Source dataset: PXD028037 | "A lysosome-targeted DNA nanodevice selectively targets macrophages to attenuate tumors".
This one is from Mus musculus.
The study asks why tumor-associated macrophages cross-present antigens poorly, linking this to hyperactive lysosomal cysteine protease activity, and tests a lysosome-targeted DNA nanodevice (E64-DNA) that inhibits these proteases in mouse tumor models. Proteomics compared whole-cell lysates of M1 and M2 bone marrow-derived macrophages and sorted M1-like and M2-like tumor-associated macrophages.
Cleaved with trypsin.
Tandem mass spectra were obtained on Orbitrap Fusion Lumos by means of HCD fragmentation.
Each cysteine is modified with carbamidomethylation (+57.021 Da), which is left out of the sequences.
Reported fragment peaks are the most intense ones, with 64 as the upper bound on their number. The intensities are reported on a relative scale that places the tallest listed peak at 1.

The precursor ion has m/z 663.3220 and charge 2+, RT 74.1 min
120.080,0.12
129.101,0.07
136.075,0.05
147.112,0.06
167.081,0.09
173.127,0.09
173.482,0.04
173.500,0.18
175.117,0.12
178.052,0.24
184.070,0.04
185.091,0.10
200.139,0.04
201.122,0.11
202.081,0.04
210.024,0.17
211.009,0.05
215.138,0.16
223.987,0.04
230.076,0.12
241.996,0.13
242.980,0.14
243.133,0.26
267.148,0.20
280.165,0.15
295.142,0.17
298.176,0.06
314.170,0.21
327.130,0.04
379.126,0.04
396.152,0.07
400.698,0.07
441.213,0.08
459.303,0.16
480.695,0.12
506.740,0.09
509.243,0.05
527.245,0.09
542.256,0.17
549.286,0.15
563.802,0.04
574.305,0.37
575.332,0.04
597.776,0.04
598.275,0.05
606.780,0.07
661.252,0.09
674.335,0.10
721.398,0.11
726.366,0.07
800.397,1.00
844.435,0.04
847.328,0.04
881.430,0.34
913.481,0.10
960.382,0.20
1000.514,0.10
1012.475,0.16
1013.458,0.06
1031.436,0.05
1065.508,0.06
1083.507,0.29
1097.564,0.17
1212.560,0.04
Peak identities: 175.117 = y1 +R; 459.303 = y4 +GVK; 721.398 = y6 +FD; 881.430 = y7 +C; 441.213 = y7²⁺; 1012.475 = y8 +M; 506.740 = y8²⁺; 1083.507 = y9 +A; 542.256 = y9²⁺; 1212.560 = y10 +E; 606.780 = y10²⁺; 243.133 = b2 +LE; 314.170 = b3 +A; 1065.508 = y9-H2O; 597.776 = y10-H2O²⁺; 598.275 = y10-NH3²⁺; 215.138 = a2; 120.080 = F immonium
Candidate: LEAMCFDGVKR (prob. 0.99)
Modifications: only the fixed ones; Molecular formula: C56H92N16O17S2; Theoretical neutral mass: 1324.6268 Da; Error: +2.0 ppm; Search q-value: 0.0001; Measured neutral mass: 1324.629 Da; Order taken from the database: F6-D7, G8-K10
Probably co-isolated: NDPSLPEPACVK (2+, m/z 663.82): 147.112 = y1; 230.076 = b2; 327.130 = b3; 527.245 = b5; 574.305 = y5; 800.397 = y7; 913.481 = y8; 1000.514 = y9; 1097.564 = y10